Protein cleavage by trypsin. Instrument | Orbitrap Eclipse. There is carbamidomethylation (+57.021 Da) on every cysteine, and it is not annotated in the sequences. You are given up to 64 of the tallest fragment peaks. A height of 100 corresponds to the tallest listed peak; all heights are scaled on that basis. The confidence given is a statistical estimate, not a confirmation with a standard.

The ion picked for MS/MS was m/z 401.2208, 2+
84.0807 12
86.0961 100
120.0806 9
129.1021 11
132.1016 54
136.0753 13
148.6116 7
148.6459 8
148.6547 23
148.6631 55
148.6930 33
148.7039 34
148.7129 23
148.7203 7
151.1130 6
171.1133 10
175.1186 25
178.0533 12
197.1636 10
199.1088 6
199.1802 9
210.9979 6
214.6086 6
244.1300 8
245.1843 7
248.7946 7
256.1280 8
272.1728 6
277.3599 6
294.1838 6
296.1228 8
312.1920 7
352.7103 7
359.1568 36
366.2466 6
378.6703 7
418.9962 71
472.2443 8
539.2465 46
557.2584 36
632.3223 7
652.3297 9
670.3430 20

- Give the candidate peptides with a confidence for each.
  KDDPTLL
How sure: 0.90

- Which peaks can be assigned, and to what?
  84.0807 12 immonium K-NH3
86.0961 100 immonium L/I
120.0806 9 ?
129.1021 11 ?
132.1016 54 y1
136.0753 13 ?
148.6116 7 ?
148.6459 8 ?
148.6547 23 ?
148.6631 55 ?
148.6930 33 ?
148.7039 34 ?
148.7129 23 ?
148.7203 7 ?
151.1130 6 ?
171.1133 10 ?
175.1186 25 ?
178.0533 12 ?
197.1636 10 ?
199.1088 6 ?
199.1802 9 ?
210.9979 6 ?
214.6086 6 ?
244.1300 8 b2
245.1843 7 y2
248.7946 7 ?
256.1280 8 ?
272.1728 6 ?
277.3599 6 ?
294.1838 6 PTL-H2O internal
296.1228 8 ?
312.1920 7 PTL internal
352.7103 7 ?
359.1568 36 b3
366.2466 6 ?
378.6703 7 ?
418.9962 71 ?
472.2443 8 ?
539.2465 46 b5-H2O
557.2584 36 b5
632.3223 7 ?
652.3297 9 b6-H2O
670.3430 20 b6

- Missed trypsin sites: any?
  Cleavage did not occur after K1; the total is 1.

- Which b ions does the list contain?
  b2, b3, b5 and b6.

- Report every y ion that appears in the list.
  y1 and y2.

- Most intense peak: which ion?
  The peak at m/z 86.0961 is immonium L/I: the immonium ion of leucine or isoleucine.